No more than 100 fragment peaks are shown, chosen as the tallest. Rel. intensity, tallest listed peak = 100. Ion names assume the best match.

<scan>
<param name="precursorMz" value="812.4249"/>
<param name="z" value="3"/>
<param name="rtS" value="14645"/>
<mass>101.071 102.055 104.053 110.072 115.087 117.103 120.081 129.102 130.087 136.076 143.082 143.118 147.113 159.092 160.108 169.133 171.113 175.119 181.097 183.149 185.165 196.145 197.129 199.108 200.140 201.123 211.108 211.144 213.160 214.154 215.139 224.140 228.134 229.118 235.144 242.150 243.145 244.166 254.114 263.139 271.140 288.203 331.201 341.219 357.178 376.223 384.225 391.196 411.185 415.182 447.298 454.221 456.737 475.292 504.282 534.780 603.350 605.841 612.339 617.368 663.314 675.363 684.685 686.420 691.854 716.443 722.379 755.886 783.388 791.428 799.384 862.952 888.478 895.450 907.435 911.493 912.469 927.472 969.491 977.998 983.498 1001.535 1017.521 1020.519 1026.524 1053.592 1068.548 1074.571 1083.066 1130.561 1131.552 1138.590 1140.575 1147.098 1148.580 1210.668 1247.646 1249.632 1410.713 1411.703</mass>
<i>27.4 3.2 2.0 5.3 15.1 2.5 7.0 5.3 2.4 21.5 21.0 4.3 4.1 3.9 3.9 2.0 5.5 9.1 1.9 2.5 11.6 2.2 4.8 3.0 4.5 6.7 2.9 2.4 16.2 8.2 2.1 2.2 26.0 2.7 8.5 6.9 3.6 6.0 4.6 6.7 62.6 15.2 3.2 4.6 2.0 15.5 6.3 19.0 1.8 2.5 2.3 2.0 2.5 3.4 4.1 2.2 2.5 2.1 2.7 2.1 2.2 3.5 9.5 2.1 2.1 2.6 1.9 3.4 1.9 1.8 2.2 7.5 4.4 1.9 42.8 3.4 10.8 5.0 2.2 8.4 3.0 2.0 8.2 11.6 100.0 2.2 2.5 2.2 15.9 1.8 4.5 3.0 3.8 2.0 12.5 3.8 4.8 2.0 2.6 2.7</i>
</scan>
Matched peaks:
y1	175.119
y3	391.196
y6	799.384
y7	912.469
y7++	456.737
y9	1140.575
y11++	691.854
y12++	755.886
y14++	862.952
y15++	927.472
y16++	977.998
y17++	1026.524
y17+++	684.685
y18++	1083.066
y18+++	722.379
y19++	1147.098
b1	143.082
b2	271.140
b3	384.225
y16-NH3++	969.491
y17-H2O++	1017.521
y19-NH3++	1138.590
b2-NH3	254.114
a1	115.087
a2	243.145
int PT-CO	171.113
int PT-H2O	181.097
int LP-CO	183.149
int TL-H2O	197.129
int PT	199.108
int LD-CO	201.123
int LP	211.144
int QL-CO	214.154
int TL	215.139
int LD	229.118
int QL	242.150
imm. Q	101.071
imm. E	102.055
imm. H	110.072
Rank 1: (carb)-VQLPTETLQELLDLHRDSER (0.99)
Calculated mass: 2434.2452 Da
Precursor error: +3.1 ppm
Backbone bonds with an ion: 13 of 19

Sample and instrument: Sample from Homo sapiens. Recorded for this sample: material: cell line; strain: KURAMOCHI. Cleavage enzyme: trypsin. The spectra were recorded with HCD fragmentation.